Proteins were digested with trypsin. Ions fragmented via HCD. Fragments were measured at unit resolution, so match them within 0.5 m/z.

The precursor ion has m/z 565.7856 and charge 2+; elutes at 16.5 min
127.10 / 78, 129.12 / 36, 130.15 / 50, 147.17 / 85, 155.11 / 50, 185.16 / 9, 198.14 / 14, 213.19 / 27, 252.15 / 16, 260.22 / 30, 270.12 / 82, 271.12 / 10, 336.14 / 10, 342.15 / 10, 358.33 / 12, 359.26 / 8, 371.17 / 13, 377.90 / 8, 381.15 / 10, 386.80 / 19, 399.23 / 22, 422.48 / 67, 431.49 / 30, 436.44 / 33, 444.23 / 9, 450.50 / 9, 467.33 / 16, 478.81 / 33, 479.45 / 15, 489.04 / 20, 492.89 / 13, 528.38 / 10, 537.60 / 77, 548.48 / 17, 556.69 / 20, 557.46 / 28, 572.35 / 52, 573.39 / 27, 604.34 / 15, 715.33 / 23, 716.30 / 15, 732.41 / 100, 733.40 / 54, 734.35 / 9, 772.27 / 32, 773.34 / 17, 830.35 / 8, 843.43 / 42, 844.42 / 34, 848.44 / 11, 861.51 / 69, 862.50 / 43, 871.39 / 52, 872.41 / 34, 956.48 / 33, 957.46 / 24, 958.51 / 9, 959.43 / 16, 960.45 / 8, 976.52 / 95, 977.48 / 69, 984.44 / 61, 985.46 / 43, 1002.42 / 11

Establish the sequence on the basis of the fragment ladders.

For the precursor at m/z 565.7856 in charge state 2+, the neutral mass is 1129.557 Da.

Reading the y ions from the C-terminus, with water plus a proton (19.018) as the start:
y1 147.17: +128.15 = K/Q
y2 260.22: +113.05 = L/I
y3 359.26: +99.04 = V
y5 572.35: +213.09 = tentatively G + R, or N + V, order unknown
y6 732.41: +160.06 = C(+57.02)
y7 861.51: +129.10 = E
y8 976.52: +115.01 = D
From the last y ion to the whole peptide (MH+): 154.04 = tentatively G + P, order unknown

b ladder (N-terminus first), start = proton (1.007):
b2 155.11: +154.10 = tentatively G + P, order unknown
b3 270.12: +115.01 = D
b4 399.23: +129.11 = E
b? 772.27: +373.04 = a stretch that the mass alone does not identify
b? 871.39: +99.12 = V
b? 984.44: +113.05 = L/I
Gap from the last b ion to MH+ - H2O: 128.11 = K/Q

These steps get as far as [gap 154.10]DEC(+57.02)[gap 213.09]VL(K/Q), leaving the gaps open. L is written for L/I.

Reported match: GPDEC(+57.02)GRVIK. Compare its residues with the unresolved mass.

154.10 Da is GP, whose residues add up to 154.074.
213.09 Da is GR, whose residues add up to 213.123.
Its calculated mass is 1129.555 Da, and the precursor gives 1129.557.

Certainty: 99%
Fragment ions:
732.41,y6
976.52,y8
147.17,y1
270.12,b3
127.10,a2
537.60,y9++
977.48,y8 M+1
861.51,y7
984.44,b9
733.40,y6 M+1
572.35,y5
871.39,b8
155.11,b2
985.46,b9 M+1
862.50,y7 M+1
129.12,y1-H2O
872.41,b8 M+1
436.44,b8++
772.27,b7
260.22,y2
431.49,y7++
399.23,b4
489.04,y8++
556.69,prec-H2O++
386.80,b7++
773.34,b7 M+1
959.43,y8-NH3
252.15,b3-H2O
492.89,b9++
371.17,a4
381.15,b4-H2O
359.26,y3
960.45,y8-NH3 M+1